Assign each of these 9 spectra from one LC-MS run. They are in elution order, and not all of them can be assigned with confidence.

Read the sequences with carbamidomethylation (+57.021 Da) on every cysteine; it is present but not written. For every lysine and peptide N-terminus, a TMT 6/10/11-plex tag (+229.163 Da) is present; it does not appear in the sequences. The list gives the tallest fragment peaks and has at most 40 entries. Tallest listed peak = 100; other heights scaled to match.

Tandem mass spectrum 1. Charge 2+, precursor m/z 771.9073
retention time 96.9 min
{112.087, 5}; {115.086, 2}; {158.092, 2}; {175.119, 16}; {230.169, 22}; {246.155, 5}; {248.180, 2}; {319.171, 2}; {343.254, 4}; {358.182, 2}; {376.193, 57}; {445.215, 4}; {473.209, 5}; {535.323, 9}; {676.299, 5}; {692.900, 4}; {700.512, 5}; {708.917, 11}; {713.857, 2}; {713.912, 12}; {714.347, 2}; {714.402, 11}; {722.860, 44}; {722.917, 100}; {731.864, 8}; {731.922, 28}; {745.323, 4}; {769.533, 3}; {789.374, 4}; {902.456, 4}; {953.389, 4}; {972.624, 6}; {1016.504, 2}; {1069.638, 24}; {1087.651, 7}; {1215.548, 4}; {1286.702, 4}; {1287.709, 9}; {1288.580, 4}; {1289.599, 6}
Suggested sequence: LKS[Phospho]AGGN[Deamidated]GGSR
P(correct): 0.90
Bonds covered: 6 of 10 | From protein: WW domain-containing protein (CHLRE_06g278234v5, A0A2K3DP80) | Residues: 754-764
Fragment matches: 175.119 [y1], 319.171 [y3], 376.193 [y4], 676.299 [y8], 343.254 [b1], 700.512 [b2], 158.092 [y1-17], 358.182 [y4-18], 473.209 [y5-18], 745.323 [y9-98], 769.533 [b3-98], 1069.638 [b7-98], 535.323 [b7-98^2+], 722.917 [parent-98^2+], 112.087 [Imm-R-17], 230.169 [whole tag]

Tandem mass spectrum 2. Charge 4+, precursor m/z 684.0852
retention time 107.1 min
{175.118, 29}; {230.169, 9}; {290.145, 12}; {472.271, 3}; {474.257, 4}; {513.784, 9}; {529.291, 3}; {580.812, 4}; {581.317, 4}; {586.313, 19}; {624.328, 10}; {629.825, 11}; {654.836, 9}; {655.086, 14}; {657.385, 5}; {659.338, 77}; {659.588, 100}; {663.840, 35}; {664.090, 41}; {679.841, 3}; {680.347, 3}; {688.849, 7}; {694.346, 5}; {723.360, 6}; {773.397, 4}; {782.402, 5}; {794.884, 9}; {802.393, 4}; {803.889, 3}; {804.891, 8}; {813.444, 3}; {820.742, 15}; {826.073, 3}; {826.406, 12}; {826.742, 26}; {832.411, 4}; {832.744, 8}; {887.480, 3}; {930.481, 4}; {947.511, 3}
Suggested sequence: GGGAGGVQGRYS[Phospho]ESGGVGGGKEDR isolated at M+1
P(correct): 0.99
Bonds covered: 11 of 23 | From protein: Uncharacterized protein (CHLRE_03g161550v5, A8IFZ1) | Residues: 817-840
Fragment matches: 175.118 [y1], 290.145 [y2], 947.511 [y7], 474.257 [y7^2+], 580.812 [y10^2+], 624.328 [y11^2+], 688.849 [y12^2+], 472.271 [b4], 529.291 [b5], 586.313 [b6], 813.444 [b8], 513.784 [b10^2+], 930.481 [y7-17], 679.841 [y12-18^2+], 723.360 [y13-98^2+], 804.891 [y14-98^2+], 629.825 [b12-98^2+], 694.346 [b13-98^2+], 794.884 [b16-98^2+], 659.338 [parent-98^4+], 230.169 [whole tag], 581.317 [y10^2+ isotope], 659.588 [parent-98^4+ isotope], 680.347 [y12-18^2+ isotope]

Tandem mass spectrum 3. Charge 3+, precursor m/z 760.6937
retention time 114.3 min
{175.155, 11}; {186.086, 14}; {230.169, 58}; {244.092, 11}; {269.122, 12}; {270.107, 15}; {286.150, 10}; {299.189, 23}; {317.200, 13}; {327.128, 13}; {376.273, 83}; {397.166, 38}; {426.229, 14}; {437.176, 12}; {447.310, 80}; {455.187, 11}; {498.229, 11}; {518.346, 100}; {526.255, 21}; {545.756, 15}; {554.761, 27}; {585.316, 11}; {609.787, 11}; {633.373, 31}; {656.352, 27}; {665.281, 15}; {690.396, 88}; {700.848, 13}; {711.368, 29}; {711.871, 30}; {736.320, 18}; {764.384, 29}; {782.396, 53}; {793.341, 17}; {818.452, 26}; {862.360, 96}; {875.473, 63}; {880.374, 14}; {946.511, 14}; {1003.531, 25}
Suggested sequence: S[Phospho]PGGGAGSPN[Deamidated]GGAGAGGAGDAAK
P(correct): 0.90
Bonds covered: 14 of 22 | From protein: Uncharacterized protein (CHLRE_08g367250v5, A0A2K3DGY1) | Residues: 753-775
Fragment matches: 376.273 [y1], 447.310 [y2], 518.346 [y3], 633.373 [y4], 690.396 [y5], 818.452 [y7], 875.473 [y8], 946.511 [y9], 1003.531 [y10], 700.848 [y15^2+], 397.166 [b1], 665.281 [b5], 736.320 [b6], 793.341 [b7], 880.374 [b8], 782.396 [b8-98], 862.360 [b8-18], 186.086 [internal GGA], 244.092 [internal AGD], 269.122 [internal PGGG], 270.107 [internal PN[Deamidated]G], 327.128 [internal PN[Deamidated]GG], 455.187 [internal PN[Deamidated]GGAG], 230.169 [whole tag]

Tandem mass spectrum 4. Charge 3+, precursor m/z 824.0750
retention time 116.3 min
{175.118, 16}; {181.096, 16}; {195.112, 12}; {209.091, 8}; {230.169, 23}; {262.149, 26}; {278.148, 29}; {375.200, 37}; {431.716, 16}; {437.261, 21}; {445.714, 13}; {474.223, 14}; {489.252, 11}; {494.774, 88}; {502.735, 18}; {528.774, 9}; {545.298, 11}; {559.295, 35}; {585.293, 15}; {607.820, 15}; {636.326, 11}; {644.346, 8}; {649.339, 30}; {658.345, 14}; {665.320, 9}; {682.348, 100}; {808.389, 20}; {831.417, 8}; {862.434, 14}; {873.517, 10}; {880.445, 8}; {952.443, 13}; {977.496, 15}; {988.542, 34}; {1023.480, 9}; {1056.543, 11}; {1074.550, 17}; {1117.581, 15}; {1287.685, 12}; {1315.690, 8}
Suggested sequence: GKGGDDEPT[Phospho]PPPTPPPESR isolated at M+1
P(correct): 0.98
Bonds covered: 11 of 18 | From protein: PF6 protein (CHLRE_10g434400v5, Q9ATK5) | Residues: 1247-1265
Fragment matches: 175.118 [y1], 262.149 [y2], 585.293 [y5], 682.348 [y6], 880.445 [y8], 977.496 [y9], 489.252 [y9^2+], 1074.550 [y10], 873.517 [b5], 437.261 [b5^2+], 988.542 [b6], 494.774 [b6^2+], 1117.581 [b7], 559.295 [b7^2+], 607.820 [b8^2+], 665.320 [y6-17], 862.434 [y8-18], 1056.543 [y10-18], 528.774 [y10-18^2+], 649.339 [b9-98^2+], 195.112 [internal PP], 230.169 [whole tag]

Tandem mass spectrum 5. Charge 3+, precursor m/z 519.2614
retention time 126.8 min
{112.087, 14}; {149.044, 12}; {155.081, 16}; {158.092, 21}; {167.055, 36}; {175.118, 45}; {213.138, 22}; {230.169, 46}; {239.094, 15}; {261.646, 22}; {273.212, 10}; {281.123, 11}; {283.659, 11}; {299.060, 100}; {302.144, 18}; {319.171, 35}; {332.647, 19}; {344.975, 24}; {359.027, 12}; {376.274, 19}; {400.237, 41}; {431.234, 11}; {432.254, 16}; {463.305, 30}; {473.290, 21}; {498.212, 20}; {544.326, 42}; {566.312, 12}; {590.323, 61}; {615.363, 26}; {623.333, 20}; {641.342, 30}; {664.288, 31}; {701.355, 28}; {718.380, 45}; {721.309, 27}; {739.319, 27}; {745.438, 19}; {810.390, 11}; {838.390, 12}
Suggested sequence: TS[Phospho]PSGVQASIGSR
P(correct): 0.90
Other candidates: T[Phospho]SPSGVQASIGSR (0.10)
These differ only in where the modification sits.
Bonds covered: 7 of 12 | From protein: Uncharacterized protein (CHLRE_01g009500v5, A0A2K3E5B6) | Residues: 599-611
Fragment matches for the first candidate: 175.118 [y1], 319.171 [y3], 432.254 [y4], 590.323 [y6], 718.380 [y7], 498.212 [b2], 739.319 [b5], 838.390 [b6], 158.092 [y1-17], 302.144 [y3-17], 701.355 [y7-17], 400.237 [b2-98], 664.288 [b4-18], 641.342 [b5-98], 721.309 [b5-18], 810.390 [a6], 112.087 [Imm-R-17], 230.169 [whole tag]

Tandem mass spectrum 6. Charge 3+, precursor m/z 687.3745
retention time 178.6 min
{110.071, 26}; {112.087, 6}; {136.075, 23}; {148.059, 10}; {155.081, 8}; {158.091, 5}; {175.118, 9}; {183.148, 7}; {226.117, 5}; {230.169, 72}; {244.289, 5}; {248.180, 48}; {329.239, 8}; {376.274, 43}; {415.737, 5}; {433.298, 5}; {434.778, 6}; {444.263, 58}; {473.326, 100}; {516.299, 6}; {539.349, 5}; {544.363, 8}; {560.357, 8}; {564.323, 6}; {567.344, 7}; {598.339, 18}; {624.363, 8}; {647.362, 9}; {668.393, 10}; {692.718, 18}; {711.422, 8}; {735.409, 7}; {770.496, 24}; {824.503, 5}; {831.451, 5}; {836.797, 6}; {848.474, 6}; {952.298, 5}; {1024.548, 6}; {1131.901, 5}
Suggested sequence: LSHTPM[Oxidation]IS[Phospho]PPLSPK isolated at M+1
P(correct): 0.60
Fragment matches: 376.274 [y1], 473.326 [y2], 560.357 [y3], 770.496 [y5], 567.344 [b3], 668.393 [b4], 848.474 [b6-64], 539.349 [a3], 110.071 [Imm-H], 230.169 [whole tag]

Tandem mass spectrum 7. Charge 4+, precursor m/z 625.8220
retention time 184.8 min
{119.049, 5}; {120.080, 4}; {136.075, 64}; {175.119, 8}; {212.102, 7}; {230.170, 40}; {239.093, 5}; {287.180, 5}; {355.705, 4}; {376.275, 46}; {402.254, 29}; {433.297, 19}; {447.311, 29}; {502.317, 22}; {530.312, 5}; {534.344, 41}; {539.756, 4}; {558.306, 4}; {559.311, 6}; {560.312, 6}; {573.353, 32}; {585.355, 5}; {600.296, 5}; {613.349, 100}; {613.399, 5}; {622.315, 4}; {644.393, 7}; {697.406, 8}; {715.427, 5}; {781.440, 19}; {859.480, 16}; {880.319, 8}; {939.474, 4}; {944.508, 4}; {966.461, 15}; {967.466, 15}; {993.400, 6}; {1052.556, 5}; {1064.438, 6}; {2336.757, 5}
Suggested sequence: ATPNPAYNNALSVGSAAAS[Phospho]GK isolated at M+1
P(correct): 0.99
Bonds covered: 7 of 20 | From protein: Uncharacterized protein (CHLRE_11g477100v5, A0A2K3D8F0) | Residues: 397-417
Fragment matches: 376.275 [y1], 433.297 [y2], 600.296 [y3], 402.254 [b2], 613.349 [b4], 781.440 [b6], 944.508 [b7], 502.317 [y3-98], 573.353 [y4-98], 287.180 [y4-98^2+], 644.393 [y5-98], 715.427 [y6-98], 859.480 [y8-98], 585.355 [a4], 212.102 [internal PN], 136.075 [Imm-Y], 230.170 [whole tag]

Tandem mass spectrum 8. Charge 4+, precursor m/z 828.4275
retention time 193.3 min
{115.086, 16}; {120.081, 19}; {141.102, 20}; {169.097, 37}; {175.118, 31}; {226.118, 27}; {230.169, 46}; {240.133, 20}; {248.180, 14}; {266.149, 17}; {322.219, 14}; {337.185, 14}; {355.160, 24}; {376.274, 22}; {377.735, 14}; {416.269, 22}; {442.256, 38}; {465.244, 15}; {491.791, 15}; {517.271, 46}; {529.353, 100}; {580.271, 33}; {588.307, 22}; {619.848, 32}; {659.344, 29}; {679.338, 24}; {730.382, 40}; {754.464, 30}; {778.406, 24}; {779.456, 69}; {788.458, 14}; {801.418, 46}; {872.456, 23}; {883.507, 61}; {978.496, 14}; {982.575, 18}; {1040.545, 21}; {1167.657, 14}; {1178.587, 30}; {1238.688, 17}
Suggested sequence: VSLPQEVANAPPAAQDVVSS[Phospho]PAAAAAAPSSAR isolated at M+1
P(correct): 0.70
Other candidates: VSLPQEVANAPPAAQDVVS[Phospho]SPAAAAAAPSSAR isolated at M+1 (0.15)
These differ only in where the modification sits.
From protein: EF-hand domain-containing protein (CHLRE_07g334450v5, A0A2K3DK57) | Residues: 60-91
Fragment matches for the first candidate: 175.118 [y1], 517.271 [y5], 588.307 [y6], 659.344 [y7], 730.382 [y8], 801.418 [y9], 872.456 [y10], 1040.545 [y12], 416.269 [b2], 529.353 [b3], 754.464 [b5], 883.507 [b6], 982.575 [b7], 1167.657 [b9], 1238.688 [b10], 141.102 [internal AP-28], 169.097 [internal AP], 226.118 [internal PQ], 240.133 [internal PAA], 266.149 [internal APP], 337.185 [internal APPA], 355.160 [internal PQE], 465.244 [internal PPAAQ], 580.271 [internal PPAAQD], 230.169 [whole tag]

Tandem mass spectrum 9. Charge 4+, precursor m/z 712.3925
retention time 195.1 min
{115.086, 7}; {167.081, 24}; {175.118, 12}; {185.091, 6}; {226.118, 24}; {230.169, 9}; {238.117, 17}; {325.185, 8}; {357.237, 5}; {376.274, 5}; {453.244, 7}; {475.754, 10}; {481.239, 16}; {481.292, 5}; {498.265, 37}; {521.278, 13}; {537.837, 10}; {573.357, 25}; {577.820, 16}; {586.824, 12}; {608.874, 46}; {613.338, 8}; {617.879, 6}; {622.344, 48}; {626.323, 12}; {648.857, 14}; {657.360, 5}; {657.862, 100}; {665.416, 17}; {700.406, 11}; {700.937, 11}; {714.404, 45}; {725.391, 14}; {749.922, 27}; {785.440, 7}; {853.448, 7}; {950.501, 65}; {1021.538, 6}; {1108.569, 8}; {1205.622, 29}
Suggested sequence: KGS[Phospho]FTLAALAAAPSAPQVQPPER isolated at M+1
P(correct): 0.95
Bonds covered: 15 of 22 | From protein: Nephrocystin 3-like N-terminal domain-containing protein (CHLRE_03g159350v5, A0A2K3DW96) | Residues: 1169-1191
Fragment matches: 175.118 [y1], 498.265 [y4], 626.323 [y5], 725.391 [y6], 853.448 [y7], 950.501 [y8], 475.754 [y8^2+], 1021.538 [y9], 1108.569 [y10], 1205.622 [y11], 586.824 [b6^2+], 622.344 [b7^2+], 657.862 [b8^2+], 714.404 [b9^2+], 749.922 [b10^2+], 785.440 [b11^2+], 481.239 [y4-17], 357.237 [b3-98^2+], 481.292 [b5-98^2+], 521.278 [b5-18^2+], 537.837 [b6-98^2+], 577.820 [b6-18^2+], 573.357 [b7-98^2+], 613.338 [b7-18^2+], 608.874 [b8-98^2+], 648.857 [b8-18^2+], 665.416 [b9-98^2+], 700.937 [b10-98^2+], 167.081 [internal PS-18], 185.091 [internal PS], 226.118 [internal PQ], 325.185 [internal PQV], 453.244 [internal PQVQ], 230.169 [whole tag]

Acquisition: The biological material was derived from Chlamydomonas reinhardtii. The study asks how the kinase CDKL5 (LF5) is activated by LF2 and how its loss changes cilia in Chlamydomonas. Purified flagella from wild type and lf5 mutant cells, along with CDKL5 mutant and rescued strains, were compared by TMT-labelled proteomics and phosphoproteomics. Each run holds a TMT mix of several strains. Sample details: method: TMT 6-plex, Q Exactive Plus. Enzymatic digestion was performed using trypsin. Precursors were fragmented using HCD.